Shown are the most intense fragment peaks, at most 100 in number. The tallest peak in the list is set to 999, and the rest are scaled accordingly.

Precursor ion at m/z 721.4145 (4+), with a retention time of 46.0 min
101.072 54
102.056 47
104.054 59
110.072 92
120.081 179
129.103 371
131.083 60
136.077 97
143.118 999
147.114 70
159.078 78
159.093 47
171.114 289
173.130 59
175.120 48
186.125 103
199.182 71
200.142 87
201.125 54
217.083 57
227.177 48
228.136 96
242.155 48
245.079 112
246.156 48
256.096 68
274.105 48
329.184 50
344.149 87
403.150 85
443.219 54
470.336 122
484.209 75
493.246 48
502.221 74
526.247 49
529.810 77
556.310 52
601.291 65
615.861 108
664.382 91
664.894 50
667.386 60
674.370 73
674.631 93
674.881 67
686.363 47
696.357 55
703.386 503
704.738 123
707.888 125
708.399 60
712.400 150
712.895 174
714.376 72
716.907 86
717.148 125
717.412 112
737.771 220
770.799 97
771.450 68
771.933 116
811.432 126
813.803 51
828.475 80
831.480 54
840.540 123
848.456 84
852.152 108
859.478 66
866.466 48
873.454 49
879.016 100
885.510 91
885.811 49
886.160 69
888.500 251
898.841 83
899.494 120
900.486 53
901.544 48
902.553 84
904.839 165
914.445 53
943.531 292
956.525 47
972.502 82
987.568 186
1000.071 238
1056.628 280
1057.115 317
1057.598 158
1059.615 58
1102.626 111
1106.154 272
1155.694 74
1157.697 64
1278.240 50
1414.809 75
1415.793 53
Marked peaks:
| m/z | ion |
|---|---|
| 147.114 | y1 +K |
| 493.246 | y4 +MNT |
| 703.386 | y6 +PL |
| 831.480 | y7 +K |
| 888.500 | y8 +G |
| 987.568 | y9 +V |
| 529.810 | y10(2+) +A |
| 1157.697 | y11 +V |
| 707.888 | y14(2+) +GEA |
| 771.933 | y15(2+) +K |
| 828.475 | y16(2+) +L |
| 879.016 | y17(2+) +T |
| 943.531 | y18(2+) +E |
| 1000.071 | y19(2+) +I |
| 1056.628 | y20(2+) +L |
| 704.738 | y20(3+) |
| 1106.154 | y21(2+) +V |
| 737.771 | y21(3+) |
| 1155.694 | y22(2+) +V |
| 770.799 | y22(3+) |
| 813.803 | y23(3+) +E |
| 852.152 | y24(3+) +D |
| 885.811 | y25(3+) +T |
| 904.839 | y26(3+) +G |
| 171.114 | b2 +GL |
| 228.136 | b3 +G |
| 329.184 | b4 +T |
| 129.103 | y1-H2O |
| 686.363 | y6-NH3 |
| 866.466 | b9-H2O |
| 143.118 | a2 |
| 200.142 | a3 |
| 716.907 | precursor-H2O(4+) |
| 717.148 | precursor-NH3(4+) |
| 131.083 | internal-GT-CO |
| 159.078 | internal-GT |
| 186.125 | internal-KG |
| 199.182 | internal-LI-CO |
| 217.083 | internal-TD |
| 227.177 | internal-LI |
| 245.079 | internal-DE |
| 256.096 | internal-GTD-H2O |
| 274.105 | internal-GTD |
| 344.149 | internal-DEV |
| 403.150 | internal-GTDE |
| 443.219 | internal-DEVV |
| 102.056 | imm(E) |
| 104.054 | imm(M) |
Best candidate: GLGTDEVVLIETLKGEAVAVGKPLMNTK - 45%; else GIGTDEVVLIETLKGEAVAVGKPLMNTK - 45%
These differ only by I and L, which have the same mass.

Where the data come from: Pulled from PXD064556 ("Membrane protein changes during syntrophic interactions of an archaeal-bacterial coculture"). The study's record names Nitratidesulfovibrio vulgaris str. Hildenborough and Methanococcus maripaludis S2. Digested with trypsin. The instrument was Orbitrap Exploris 480, and the fragmentation method was HCD.